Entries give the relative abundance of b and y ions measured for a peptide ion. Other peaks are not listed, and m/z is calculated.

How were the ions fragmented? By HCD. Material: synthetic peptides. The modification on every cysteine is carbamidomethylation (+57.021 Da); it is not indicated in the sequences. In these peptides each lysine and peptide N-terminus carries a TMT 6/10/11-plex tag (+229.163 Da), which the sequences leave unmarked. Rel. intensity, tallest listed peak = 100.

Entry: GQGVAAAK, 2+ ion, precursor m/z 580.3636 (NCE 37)
376.276|77(y1) 415.250|38(b2) 447.313|62(y2) 472.272|54(b3) 518.350|39(y3)
571.340|100(b4) 589.387|77(y4) 642.377|51(b5) 713.414|57(b6) 745.477|31(y6)
784.451|41(b7)

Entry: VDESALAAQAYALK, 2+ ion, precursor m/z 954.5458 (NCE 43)
329.239|37(b1) 376.276|70(y1) 444.266|99(b2) 489.360|36(y2) 560.397|29(y3)
573.308|46(b3) 660.340|68(b4) 723.460|16(y4) 731.377|100(b5) 794.497|14(y5)
844.461|62(b6) 915.498|49(b7) 922.556|6(y6) 986.536|23(b8) 993.593|4(y7)
1064.630|4(y8) 1114.594|10(b9) 1177.714|2(y9) 1185.631|7(b10) 1348.695|2(b11)

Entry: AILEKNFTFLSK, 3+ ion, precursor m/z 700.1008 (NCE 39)
301.207|81(b1) 376.276|38(y1) 414.291|55(b2) 463.308|59(y2) 507.342|21(b5++)
527.375|24(b3) 564.363|41(b6++) 576.392|31(y3) 637.897|26(b7++) 656.418|23(b4)
688.421|37(b8++) 721.942|18(y8++) 723.460|31(y4) 761.955|23(b9++) 786.464|10(y9++)
818.497|12(b10++) 824.508|23(y5) 843.006|16(y10++) 862.013|5(b11++) 899.548|12(y11++)
971.576|100(y6) 1013.676|1(b5) 1085.619|8(y7) 1127.719|2(b6)

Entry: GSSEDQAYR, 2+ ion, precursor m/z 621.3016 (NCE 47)
175.119|100(y1) 287.192|14(b1) 338.182|8(y2) 374.224|14(b2) 409.219|8(y3)
461.256|19(b3) 537.278|71(y4) 590.298|45(b4) 652.305|9(y5) 705.325|99(b5)
833.384|38(b6) 868.380|6(y7)

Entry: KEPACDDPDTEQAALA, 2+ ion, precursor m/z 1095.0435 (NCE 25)
203.139|1(y2) 473.272|2(y5) 587.428|3(b1) 716.471|7(b2) 743.866|16(b9++)
794.390|4(b10++) 858.911|12(b11++) 884.561|2(b4) 915.442|12(y9) 922.940|35(b12++)
958.459|62(b13++) 993.978|100(b14++) 1030.469|2(y10) 1050.520|63(b15++) 1159.618|7(b6)
1274.645|20(b7) 1473.616|1(y14) 1486.725|2(b9) 1716.815|2(b11)